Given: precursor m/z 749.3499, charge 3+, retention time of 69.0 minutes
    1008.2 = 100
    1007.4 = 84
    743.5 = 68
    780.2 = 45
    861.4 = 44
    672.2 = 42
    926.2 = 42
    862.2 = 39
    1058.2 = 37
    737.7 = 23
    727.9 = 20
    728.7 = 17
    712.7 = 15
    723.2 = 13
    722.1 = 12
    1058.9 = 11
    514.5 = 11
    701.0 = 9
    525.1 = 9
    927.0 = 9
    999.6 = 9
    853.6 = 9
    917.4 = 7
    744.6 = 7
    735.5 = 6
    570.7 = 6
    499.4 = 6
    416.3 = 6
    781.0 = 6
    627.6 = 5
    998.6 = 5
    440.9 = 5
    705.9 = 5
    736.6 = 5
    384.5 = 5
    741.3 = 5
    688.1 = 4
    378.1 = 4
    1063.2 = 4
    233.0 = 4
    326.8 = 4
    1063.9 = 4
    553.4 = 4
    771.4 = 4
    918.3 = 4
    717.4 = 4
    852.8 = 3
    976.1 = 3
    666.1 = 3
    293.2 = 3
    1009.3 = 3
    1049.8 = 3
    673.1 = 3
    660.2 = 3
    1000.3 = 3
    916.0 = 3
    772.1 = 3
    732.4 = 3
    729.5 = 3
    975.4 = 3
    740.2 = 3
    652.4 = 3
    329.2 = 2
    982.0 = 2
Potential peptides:
1. MTYEYASM(+15.99)LLM(+15.99)LDVHSPGR (prob. 99%)
Mods: oxidation on M8 and oxidation on M11 | Chemical formula: C97H152N24O31S3 | Calculated monoisotopic mass: 2245.0217 Da | Matched intensity: 63% | Protein: Putative endopeptidase (SAMN02745229_03745, A0A1M6EM26) | Protein positions: 630-648 | Organism: Butyrivibrio fibrisolvens | Measured neutral mass: 2245.028 Da
Peak labels: b_17++ = 1008.2, y_17++ = 1007.4, precursor-H2O+++ = 743.5, y_14++ = 780.2, y_15++ = 861.4, y_17+++ = 672.2, y_16++ = 926.2, y_18++ = 1058.2, y_9++ = 514.5, y_12++ = 701.0, b_4+ = 525.1, y_10++ = 570.7, y_4+ = 416.3, b_6-H2O+ = 741.3, b_5+ = 688.1, b_2+ = 233.0, y_5+ = 553.4, b_15++ = 916.0, b_8-H2O+ = 975.4, y_6+ = 652.4, y_3+ = 329.2

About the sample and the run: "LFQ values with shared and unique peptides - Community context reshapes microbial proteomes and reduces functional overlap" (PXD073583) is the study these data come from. Experimental condition: medium: YCFA medium. Protease for the digest: trypsin. The fragmentation method was CID. Fragment m/z values are accurate only to about 0.5.